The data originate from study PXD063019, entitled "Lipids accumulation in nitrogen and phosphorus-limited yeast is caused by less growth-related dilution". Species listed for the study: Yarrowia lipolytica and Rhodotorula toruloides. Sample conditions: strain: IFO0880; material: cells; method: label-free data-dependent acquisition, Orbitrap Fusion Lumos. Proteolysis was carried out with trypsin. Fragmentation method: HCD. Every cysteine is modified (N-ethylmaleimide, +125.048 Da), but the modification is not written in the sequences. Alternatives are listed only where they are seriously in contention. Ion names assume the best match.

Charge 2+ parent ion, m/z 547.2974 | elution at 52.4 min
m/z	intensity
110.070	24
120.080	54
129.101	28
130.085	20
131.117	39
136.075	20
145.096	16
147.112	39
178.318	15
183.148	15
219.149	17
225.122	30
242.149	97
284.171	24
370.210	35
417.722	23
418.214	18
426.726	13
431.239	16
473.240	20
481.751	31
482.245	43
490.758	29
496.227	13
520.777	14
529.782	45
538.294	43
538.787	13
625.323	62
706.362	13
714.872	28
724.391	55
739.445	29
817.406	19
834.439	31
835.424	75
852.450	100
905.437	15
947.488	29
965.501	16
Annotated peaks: y1 147.112; y2 284.171; y3 431.239; y5 625.323; y6 724.391; y7 852.450; y7²⁺ 426.726; y8²⁺ 490.758; b2 242.149; b3 370.210; b8 947.488; y1-H2O 129.101; y1-NH3 130.085; y7-NH3 835.424; y7-NH3²⁺ 418.214; y8-NH3²⁺ 482.245; b2-NH3 225.122; parent-H2O²⁺ 538.294; parent-NH3²⁺ 538.787; Imm-H 110.070; Imm-F 120.080
Call: LQQVGHFHK
Estimated probability: 99%
Lower-ranked matches: nothing close
Mass error: -2.4 ppm; Share of listed intensity explained: 67%; Backbone bonds with an ion: 7 of 8; Neutral mass: 1092.580 Da; Order not shown by the fragments: G5-H6